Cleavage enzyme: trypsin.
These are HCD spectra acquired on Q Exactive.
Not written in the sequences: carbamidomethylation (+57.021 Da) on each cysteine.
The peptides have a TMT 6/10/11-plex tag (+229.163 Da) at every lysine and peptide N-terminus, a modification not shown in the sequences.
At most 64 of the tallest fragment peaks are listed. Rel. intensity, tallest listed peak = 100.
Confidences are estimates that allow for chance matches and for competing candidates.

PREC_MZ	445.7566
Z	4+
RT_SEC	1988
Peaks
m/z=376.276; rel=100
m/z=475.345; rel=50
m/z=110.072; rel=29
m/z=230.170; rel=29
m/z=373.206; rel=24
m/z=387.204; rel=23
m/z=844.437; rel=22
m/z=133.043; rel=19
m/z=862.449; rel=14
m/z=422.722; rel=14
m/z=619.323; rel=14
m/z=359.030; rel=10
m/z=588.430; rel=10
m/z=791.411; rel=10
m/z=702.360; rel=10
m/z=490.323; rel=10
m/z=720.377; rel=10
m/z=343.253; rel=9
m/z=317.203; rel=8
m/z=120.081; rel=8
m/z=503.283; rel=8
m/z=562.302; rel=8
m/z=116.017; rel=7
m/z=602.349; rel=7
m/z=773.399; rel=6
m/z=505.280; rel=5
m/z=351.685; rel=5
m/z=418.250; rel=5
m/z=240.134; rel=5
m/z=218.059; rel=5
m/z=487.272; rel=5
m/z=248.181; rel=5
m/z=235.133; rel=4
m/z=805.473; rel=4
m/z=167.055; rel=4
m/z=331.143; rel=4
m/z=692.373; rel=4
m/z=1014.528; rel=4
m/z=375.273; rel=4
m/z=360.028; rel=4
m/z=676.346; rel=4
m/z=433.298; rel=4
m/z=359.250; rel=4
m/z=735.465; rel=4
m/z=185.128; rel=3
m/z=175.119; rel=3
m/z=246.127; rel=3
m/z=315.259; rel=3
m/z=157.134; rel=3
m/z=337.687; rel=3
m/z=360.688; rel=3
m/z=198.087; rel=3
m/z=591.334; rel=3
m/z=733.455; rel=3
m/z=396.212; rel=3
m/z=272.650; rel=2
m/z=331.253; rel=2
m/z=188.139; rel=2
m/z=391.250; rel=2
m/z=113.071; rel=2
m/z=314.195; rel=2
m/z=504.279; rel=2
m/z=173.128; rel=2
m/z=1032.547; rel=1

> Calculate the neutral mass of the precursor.
1778.997 Da = 4 × (m/z − 1.00728).

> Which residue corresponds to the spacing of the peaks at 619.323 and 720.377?
The interval measures 101.054 and matches threonine (T), residue mass 101.048.

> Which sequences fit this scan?
STSGGTAALGCLVK [0.99]

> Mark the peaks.
376.276: y1 | 475.345: y2 | 588.430: y3 | 805.473: y5 | 317.203: b1 | 418.250: b2 | 505.280: b3 | 562.302: b4 | 619.323: b5 | 720.377: b6 | 791.411: b7 | 862.449: b8 | 1032.547: b10 | 359.250: y1-NH3 | 487.272: b3-H2O | 702.360: b6-H2O | 773.399: b7-H2O | 844.437: b8-H2O | 591.334: a5 | 692.373: a6 | 157.134: internal AL-CO | 185.128: internal AL | 218.059: internal GC | 331.143: internal LGC | 133.043: imm C(cam) | 230.170: intact tag